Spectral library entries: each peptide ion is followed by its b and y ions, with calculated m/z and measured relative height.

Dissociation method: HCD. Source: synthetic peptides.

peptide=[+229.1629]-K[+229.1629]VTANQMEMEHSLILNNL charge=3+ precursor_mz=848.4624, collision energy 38
132.102,40 "y1"
246.145,60 "y2"
294.218,50 "b1²⁺"
343.752,50 "b2²⁺"
360.188,20 "y3"
394.276,100 "b3²⁺"
429.794,60 "b4²⁺"
486.816,160 "b5²⁺"
550.845,480 "b6²⁺"
587.428,140 "b1"
616.365,280 "b7²⁺"
680.887,1000 "b8²⁺"
686.497,30 "b2"
746.407,500 "b9²⁺"
810.928,940 "b10²⁺"
858.581,30 "b4"
879.458,80 "b11²⁺"
922.974,70 "b12²⁺"
972.624,50 "b5"
1100.683,40 "b6"
1231.723,30 "b7"
1360.766,30 "b8"
1620.849,20 "b10"

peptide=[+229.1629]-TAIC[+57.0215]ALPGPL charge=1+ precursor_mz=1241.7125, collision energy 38
229.155,170 "y2"
286.176,80 "y3"
331.218,210 "b1"
383.229,80 "y4"
402.255,510 "b2"
496.313,10 "y5"
515.339,430 "b3"
675.370,1000 "b4"
746.407,730 "b5"
859.491,160 "b6"
1013.565,10 "b8"

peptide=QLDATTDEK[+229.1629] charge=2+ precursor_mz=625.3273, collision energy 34
242.150,270 "b2"
357.177,190 "b3"
376.276,490 "y1"
428.214,90 "b4"
505.318,710 "y2"
529.262,30 "b5"
620.345,780 "y3"
721.393,1000 "y4"
822.441,740 "y5"
893.478,300 "y6"
1008.505,650 "y7"

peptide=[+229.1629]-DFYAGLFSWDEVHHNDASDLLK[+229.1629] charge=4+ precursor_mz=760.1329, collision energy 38
345.197,120 "b1"
376.276,730 "y1"
489.360,550 "y2"
492.266,150 "b2"
493.270,30 "y11³⁺"
602.444,250 "y3"
621.338,140 "y9²⁺"
655.329,260 "b3"
689.867,150 "y10²⁺"
717.471,130 "y4"
726.366,210 "b4"
739.402,70 "y11²⁺"
783.387,1000 "b5"
803.923,40 "y12²⁺"
804.503,150 "y5"
861.436,120 "y13²⁺"
875.540,100 "y6"
896.472,580 "b6"
954.476,100 "y14²⁺"
990.567,60 "y7"
997.992,120 "y15²⁺"
1043.540,90 "b7"
1071.526,50 "y16²⁺"
1104.610,110 "y8"
1130.572,70 "b8"
1241.669,100 "y9"

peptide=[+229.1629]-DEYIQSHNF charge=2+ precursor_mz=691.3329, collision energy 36
166.086,30 "y1"
280.129,50 "y2"
345.197,100 "b1"
417.188,140 "y3"
474.240,310 "b2"
504.220,60 "y4"
551.772,90 "b7²⁺"
608.793,180 "b8²⁺"
632.279,20 "y5"
637.303,1000 "b3"
750.387,920 "b4"
878.446,960 "b5"
965.478,800 "b6"
1102.537,10 "b7"

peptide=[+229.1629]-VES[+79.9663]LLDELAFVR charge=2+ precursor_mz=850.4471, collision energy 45
175.119,1000 "y1"
274.187,120 "y2"
329.239,510 "b1"
421.256,90 "y3"
458.281,420 "b2"
492.293,140 "y4"
605.377,350 "y5"
734.420,720 "y6"
738.364,40 "b4"
849.446,100 "y7"
962.531,80 "y8"
966.475,50 "b6"
1075.615,70 "y9"
1095.517,60 "b7"

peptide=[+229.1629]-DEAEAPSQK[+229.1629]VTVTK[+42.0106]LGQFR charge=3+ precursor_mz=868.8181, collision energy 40
175.119,340 "y1"
322.187,70 "y2"
345.197,560 "b1"
474.240,540 "b2"
507.267,170 "y4"
545.277,410 "b3"
620.352,160 "y5"
674.319,1000 "b4"
707.883,270 "b9²⁺"
745.357,610 "b5"
757.417,110 "b10²⁺"
790.457,110 "y6"
807.941,70 "b11²⁺"
842.409,30 "b6"
857.475,50 "b12²⁺"
891.505,180 "y7"
907.999,40 "b13²⁺"
929.441,40 "b7"
930.549,100 "y14²⁺"
966.067,50 "y15²⁺"
990.573,100 "y8"
1057.500,60 "b8"
1091.621,150 "y9"
1190.689,160 "y10"

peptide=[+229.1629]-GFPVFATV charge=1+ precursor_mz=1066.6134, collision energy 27
219.134,30 "y2"
287.192,120 "b1"
434.260,1000 "b2"
437.239,30 "y4"
531.313,80 "b3"
630.381,460 "b4"
633.361,190 "y6"
777.450,270 "b5"
780.429,30 "y7"
848.487,210 "b6"
949.534,70 "b7"

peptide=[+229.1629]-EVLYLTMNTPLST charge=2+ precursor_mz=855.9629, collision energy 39
104.052,80 "Imm-M"
207.098,80 "y2"
320.182,40 "y3"
359.213,310 "b1"
417.234,280 "y4"
458.281,410 "b2"
518.282,40 "y5"
571.365,840 "b3"
734.429,1000 "b4"
847.513,670 "b5"
948.560,540 "b6"
1079.601,100 "b7"
1193.644,180 "b8"
1294.691,40 "b9"

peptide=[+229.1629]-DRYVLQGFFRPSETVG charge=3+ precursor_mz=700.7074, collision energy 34
251.153,611 "b2²⁺"
345.197,629 "b1"
382.219,352 "b4²⁺"
438.761,241 "b5²⁺"
502.790,648 "b6²⁺"
531.301,592 "b7²⁺"
604.835,796 "b8²⁺"
678.369,241 "b9²⁺"
756.420,444 "b10²⁺"
878.462,426 "y15²⁺"
892.452,463 "y8"
912.983,815 "b13²⁺"
963.507,1000 "b14²⁺"
1039.521,296 "y9"
1096.542,796 "y10"
1224.601,389 "y11"
1337.685,278 "y12"

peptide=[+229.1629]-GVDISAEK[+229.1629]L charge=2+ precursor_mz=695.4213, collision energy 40
132.102,50 "y1"
287.192,190 "b1"
386.260,200 "b2"
489.360,280 "y2"
501.287,1000 "b3"
614.371,170 "b4"
618.402,110 "y3"
629.874,190 "b8²⁺"
689.440,120 "y4"
701.403,190 "b5"
772.440,130 "b6"
776.472,300 "y5"
889.556,280 "y6"
901.483,200 "b7"
1004.583,120 "y7"
1103.651,70 "y8"